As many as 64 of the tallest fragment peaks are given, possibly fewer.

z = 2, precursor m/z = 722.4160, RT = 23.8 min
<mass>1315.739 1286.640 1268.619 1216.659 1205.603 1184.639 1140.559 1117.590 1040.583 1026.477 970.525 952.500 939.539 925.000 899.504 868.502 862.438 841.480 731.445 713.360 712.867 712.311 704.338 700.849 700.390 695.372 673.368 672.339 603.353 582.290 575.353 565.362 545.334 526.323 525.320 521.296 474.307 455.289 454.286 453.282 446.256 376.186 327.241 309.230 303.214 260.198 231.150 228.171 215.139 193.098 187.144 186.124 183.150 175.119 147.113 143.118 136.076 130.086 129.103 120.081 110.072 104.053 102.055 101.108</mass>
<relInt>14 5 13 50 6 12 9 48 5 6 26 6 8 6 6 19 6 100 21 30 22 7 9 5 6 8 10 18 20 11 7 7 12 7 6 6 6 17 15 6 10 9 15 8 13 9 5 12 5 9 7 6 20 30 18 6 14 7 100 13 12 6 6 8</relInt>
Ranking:
#1 KVVFEPAGAVGEIK - almost certain
Modifications: none
Chemical formula: C67H110N16O19
Mass error: +2.9 ppm
Bonds covered: 9 of 13
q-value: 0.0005
Species: Methanococcus maripaludis
Observed mass: 1442.817 Da
Residues whose order the peaks leave open: P6-A9, G11-E12
Peak identities:
y(1)+	147.11
y(2)+	260.20
y(4)+	446.26
y(5)+	545.33
y(9)+	841.48
y(10)+	970.53
y(11)+	1117.59
y(12)+	1216.66
y(13)+	1315.74
b(2)+	228.17
b(3)+	327.24
b(4)+	474.31
b(5)+	603.35
b(9)+	899.50
b(12)+	1184.64
y(1)-H2O+	129.10
y(1)-NH3+	130.09
y(10)-H2O+	952.50
b(3)-H2O+	309.23
a(1)+	101.11
a(5)+	575.35
int(VFE)	376.19
imm. E	102.06
imm. F	120.08

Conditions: The study's record names Nitratidesulfovibrio vulgaris str. Hildenborough and Methanococcus maripaludis S2. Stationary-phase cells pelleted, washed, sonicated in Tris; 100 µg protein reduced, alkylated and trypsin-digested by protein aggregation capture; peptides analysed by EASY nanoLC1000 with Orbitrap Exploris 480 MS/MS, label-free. Conditions of this sample: treatment: monoculture; material: whole cells; medium: CCMA medium, anaerobic, 37 °C; time: stationary phase. The digesting enzyme was trypsin. Spectra were recorded on Orbitrap Exploris 480 using HCD fragmentation.